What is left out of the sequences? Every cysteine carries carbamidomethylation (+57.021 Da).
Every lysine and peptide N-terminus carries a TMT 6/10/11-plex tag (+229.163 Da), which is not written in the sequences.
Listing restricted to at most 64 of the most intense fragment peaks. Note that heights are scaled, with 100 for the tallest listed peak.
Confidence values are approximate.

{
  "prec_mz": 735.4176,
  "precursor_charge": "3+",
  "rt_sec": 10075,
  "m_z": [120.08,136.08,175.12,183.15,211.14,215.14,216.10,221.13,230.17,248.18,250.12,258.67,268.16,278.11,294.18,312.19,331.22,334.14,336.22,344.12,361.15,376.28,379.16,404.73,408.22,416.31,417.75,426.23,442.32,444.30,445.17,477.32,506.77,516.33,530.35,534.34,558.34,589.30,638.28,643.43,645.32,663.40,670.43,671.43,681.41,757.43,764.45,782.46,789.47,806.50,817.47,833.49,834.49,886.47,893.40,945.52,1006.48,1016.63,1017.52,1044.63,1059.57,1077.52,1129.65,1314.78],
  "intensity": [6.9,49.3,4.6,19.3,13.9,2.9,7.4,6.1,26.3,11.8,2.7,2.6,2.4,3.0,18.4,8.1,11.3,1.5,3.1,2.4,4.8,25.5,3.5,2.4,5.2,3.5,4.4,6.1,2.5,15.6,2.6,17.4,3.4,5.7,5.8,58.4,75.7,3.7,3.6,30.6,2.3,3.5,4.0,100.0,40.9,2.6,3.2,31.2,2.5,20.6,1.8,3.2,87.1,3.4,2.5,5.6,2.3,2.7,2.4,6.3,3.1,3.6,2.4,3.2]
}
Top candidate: TINLYPLTNYTFGTK - almost certain, 99%
PTMs: only the fixed ones; Calculated monoisotopic mass: 2203.2295 Da; Intensity explained: 89%; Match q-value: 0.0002; Organism: Homo sapiens
Fragment assignments:
376.28,y1
477.32,y2
534.34,y3
681.41,y4
782.46,y5
945.52,y6
1059.57,y7
331.22,b1
444.30,b2
558.34,b3
671.43,b4
834.49,b5
1044.63,b7
516.33,y3-H2O
258.67,y3-H2O++
663.40,y4-H2O
764.45,y5-H2O
817.47,b5-NH3
416.31,a2
530.35,a3
643.43,a4
806.50,a5
1016.63,a7
183.15,int. PL-CO
211.14,int. PL
215.14,int. LT
216.10,int. TN
250.12,int. NY-CO
278.11,int. NY
294.18,int. PLT-H2O
312.19,int. PLT
361.15,int. TNY-H2O
379.16,int. TNY
426.23,int. PLTN
589.30,int. PLTNY
120.08,Imm-F
136.08,Imm-Y
230.17,tag ion

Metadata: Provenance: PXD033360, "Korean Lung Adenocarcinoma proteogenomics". Sampled organism(s): Homo sapiens. Proteogenomic study of lung adenocarcinoma in never-smokers lacking EGFR and ALK alterations, integrating genome, transcriptome and TMT-based proteome and phosphoproteome of tumors and adjacent normal tissue. Tumors were classified into proliferation, immune, angiogenesis and metabolism subgroups with distinct outcomes. Each run is one high-pH fraction of a TMT 10-plex set mixing several patients' samples. Conditions of this sample: material: lung tissue; clinical group: never-smoker lung adenocarcinoma without EGFR or ALK alteration; extract: tryptic peptides, high-pH reversed-phase fraction, global proteome; fraction: 3. Protein cleavage by trypsin. Fragmentation by HCD; spectra measured on Q Exactive.